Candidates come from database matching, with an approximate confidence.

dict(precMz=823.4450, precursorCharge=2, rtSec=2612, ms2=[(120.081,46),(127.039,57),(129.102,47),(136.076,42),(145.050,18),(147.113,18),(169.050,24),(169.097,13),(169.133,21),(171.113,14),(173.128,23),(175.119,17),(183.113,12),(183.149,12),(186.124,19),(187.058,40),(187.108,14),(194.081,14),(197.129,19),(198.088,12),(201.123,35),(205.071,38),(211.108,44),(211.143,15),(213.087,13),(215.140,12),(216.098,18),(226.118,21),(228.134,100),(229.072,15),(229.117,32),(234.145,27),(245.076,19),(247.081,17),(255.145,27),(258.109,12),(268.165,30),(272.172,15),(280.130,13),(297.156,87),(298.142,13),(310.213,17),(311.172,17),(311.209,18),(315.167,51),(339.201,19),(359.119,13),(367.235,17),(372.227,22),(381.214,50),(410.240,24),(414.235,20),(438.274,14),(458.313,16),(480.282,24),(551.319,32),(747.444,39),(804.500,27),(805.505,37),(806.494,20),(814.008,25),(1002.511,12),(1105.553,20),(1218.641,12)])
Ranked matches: {"VQSIIDENPVAVFSK": 0.99}
Mods: none
Molecular formula: C74H120N18O24
Theoretical neutral mass: 1644.8723 Da
Precursor error: +1.9 ppm
Backbone bonds with an ion: 10 of 14
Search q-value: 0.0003
From protein: Glutaredoxin (AA0117_g3770, A0A177DUF5)
Position in protein: 8-22
Precursor neutral mass: 1644.875 Da
Order not shown by the fragments: V1-Q2, D6-N8, P9-V10
Fragment ions: 147.113 is y1, 234.145 is y2, 381.214 is y3, 480.282 is y4, 551.319 is y5, 747.444 is y7, 1105.553 is y10, 1218.641 is y11, 228.134 is b2, 315.167 is b3, 129.102 is y1-H2O, 211.108 is b2-NH3, 297.156 is b3-H2O, 298.142 is b3-NH3, 410.240 is b4-H2O, 268.165 is internal PVA, 311.172 is internal NPV, 359.119 is internal DEN, 367.235 is internal PVAV, 120.081 is immonium F

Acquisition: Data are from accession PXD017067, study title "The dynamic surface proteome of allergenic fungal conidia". Conditions of this sample: organism: Alternaria alternata; material: resting conidia. Proteolysis was carried out with trypsin. The spectra were recorded on Q Exactive.